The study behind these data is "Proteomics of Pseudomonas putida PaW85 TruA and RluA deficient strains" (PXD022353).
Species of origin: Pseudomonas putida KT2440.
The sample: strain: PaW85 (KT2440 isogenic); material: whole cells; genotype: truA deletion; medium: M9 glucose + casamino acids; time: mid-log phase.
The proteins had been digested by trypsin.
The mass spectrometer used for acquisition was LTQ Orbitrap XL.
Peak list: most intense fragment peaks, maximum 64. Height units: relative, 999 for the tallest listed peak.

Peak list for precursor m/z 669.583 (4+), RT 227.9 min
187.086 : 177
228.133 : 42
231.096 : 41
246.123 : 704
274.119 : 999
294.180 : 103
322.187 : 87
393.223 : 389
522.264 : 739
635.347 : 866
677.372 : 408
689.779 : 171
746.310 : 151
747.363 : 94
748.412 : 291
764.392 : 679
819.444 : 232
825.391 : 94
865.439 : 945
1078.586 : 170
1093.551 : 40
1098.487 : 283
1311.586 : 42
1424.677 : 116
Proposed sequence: SWLNVPHVTQFDSADITELEAFR
Assignment confidence: strong
Formula: C121H179N31O38
Monoisotopic mass: 2674.3027 Da
Share of listed intensity explained: 73%
Cleavages seen: 9 of 22
Source protein: Acetyltransferase component of pyruvate dehydrogenase complex (aceF, Q88QZ6)
Position in protein: 337-359
Protein's organism: Pseudomonas putida
Measured neutral mass: 2674.303 Da
Residues whose order the peaks leave open: S1-W2, L3-D12, S13-A14, D15-I16, F22-R23
Fragment assignments: int(LN) at 228.133; int(TE) at 231.096; a2 at 246.123; b2 at 274.119; y2 at 322.187; y3 at 393.223; y4 at 522.264; y5 at 635.347; y6-NH3 at 747.363; y6 at 764.392; y7 at 865.439; y9 at 1093.551; b12 at 1424.677